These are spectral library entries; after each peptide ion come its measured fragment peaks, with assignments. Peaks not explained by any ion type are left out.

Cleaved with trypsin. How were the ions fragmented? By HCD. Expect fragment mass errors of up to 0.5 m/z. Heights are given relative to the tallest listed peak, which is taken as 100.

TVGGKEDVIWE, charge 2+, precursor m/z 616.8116
<pre>
173.15 : 100 = a2
159.06 : 95 = imm W
334.11 : 37 = y2
148.11 : 28 = y1
786.37 : 23 = b8
790.31 : 20 = y6
201.12 : 17 = b2
899.50 : 15 = b9
443.18 : 14 = b5
687.27 : 14 = b7
344.20 : 10 = b7 2+
</pre>
Certainty: confident, 99%

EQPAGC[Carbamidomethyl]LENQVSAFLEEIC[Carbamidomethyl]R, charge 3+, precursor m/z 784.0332
<pre>
1124.56 : 100 = y9
706.31 : 68 = y5
1125.50 : 64 = y9 isotope
966.48 : 55 = y7
819.42 : 48 = y6
577.27 : 36 = y4
1223.62 : 31 = y10
820.35 : 28 = y6 isotope
1037.54 : 25 = y8
967.55 : 24 = y7 isotope
335.12 : 20 = y2
240.11 : 20 = b2-H2O
707.33 : 18 = y5 isotope
175.12 : 15 = y1
1038.47 : 14 = y8 isotope
1224.66 : 14 = y10 isotope
258.06 : 14 = b2
318.10 : 14 = y2-NH3
448.16 : 13 = y3
337.12 : 12 = b3-H2O
756.33 : 11 = b7
643.17 : 11 = b6
</pre>
Certainty: confident, 99%